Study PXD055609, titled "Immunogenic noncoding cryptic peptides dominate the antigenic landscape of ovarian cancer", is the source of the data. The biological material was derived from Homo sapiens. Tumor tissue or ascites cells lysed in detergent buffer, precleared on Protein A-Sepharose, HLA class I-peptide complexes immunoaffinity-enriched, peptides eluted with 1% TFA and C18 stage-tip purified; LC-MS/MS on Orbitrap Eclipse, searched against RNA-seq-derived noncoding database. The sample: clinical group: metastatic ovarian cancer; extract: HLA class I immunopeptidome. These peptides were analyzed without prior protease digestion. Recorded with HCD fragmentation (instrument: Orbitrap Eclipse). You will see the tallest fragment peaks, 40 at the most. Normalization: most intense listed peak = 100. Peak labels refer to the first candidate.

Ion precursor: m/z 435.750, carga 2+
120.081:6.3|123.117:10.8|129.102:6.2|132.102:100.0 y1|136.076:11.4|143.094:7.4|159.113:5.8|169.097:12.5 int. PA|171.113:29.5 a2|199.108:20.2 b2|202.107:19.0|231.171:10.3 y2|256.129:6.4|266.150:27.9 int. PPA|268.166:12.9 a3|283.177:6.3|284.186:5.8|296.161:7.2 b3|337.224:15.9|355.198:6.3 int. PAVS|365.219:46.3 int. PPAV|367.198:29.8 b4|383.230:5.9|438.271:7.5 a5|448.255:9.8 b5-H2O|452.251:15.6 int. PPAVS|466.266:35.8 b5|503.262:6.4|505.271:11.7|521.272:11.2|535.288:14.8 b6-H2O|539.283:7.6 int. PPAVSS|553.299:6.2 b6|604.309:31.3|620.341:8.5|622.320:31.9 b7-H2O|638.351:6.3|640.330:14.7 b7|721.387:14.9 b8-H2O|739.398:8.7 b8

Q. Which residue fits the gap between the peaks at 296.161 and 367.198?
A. The distance between the peaks is 71.037, which fits the residue mass of alanine (A), 71.037.

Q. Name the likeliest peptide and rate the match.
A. TPPAVSSVL
P(correct): 95%

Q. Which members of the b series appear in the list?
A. b2, b3, b4, b5, b6, b7 and b8.

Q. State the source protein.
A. Golgi reassembly-stacking protein 2 (GORASP2, Q9H8Y8), residues 264 to 272.